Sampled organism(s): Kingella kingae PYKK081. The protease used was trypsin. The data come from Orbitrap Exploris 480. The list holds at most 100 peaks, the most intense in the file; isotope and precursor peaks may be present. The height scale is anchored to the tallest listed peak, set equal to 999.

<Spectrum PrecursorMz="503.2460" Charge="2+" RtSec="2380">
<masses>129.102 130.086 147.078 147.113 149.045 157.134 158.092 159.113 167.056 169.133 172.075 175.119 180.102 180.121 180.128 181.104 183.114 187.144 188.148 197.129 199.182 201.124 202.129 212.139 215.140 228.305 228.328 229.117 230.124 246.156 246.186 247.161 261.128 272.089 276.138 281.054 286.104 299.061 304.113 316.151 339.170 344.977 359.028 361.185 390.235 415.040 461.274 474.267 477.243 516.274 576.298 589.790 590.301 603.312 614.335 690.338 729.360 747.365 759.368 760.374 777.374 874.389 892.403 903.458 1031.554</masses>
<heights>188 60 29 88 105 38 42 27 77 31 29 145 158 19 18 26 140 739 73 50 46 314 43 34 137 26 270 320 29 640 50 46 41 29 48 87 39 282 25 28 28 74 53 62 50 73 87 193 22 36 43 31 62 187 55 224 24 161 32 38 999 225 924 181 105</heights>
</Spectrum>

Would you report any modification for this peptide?
No, none to report.

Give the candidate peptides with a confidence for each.
IDSSELDAR, 0.99

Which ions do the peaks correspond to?
777.374 [y7], 892.403 [y8], 246.156 [y2], 229.117 [b2], 201.124 [a2], 874.389 [y8-H2O], 690.338 [y6], 474.267 [y4], 603.312 [y5], 175.119 [y1], 361.185 [y3], 247.161 [y2 M+1], 202.129 [a2 M+1], 158.092 [y1-NH3], 286.104 [int(SSE-H2O)], 759.368 [y7-H2O], 230.124 [b2 M+1], 316.151 [b3], 304.113 [int(SSE)]
Further peaks fit a co-eluting peptide: TLIM[Oxidation]KGVGNDAGSVK, charge 3, m/z 502.60; its peaks: 147.113 [y1], 215.140 [b2], 390.235 [y4], 461.274 [y5], 576.298 [y6], 747.365 [y8], 903.458 [y10], 1031.554 [y11]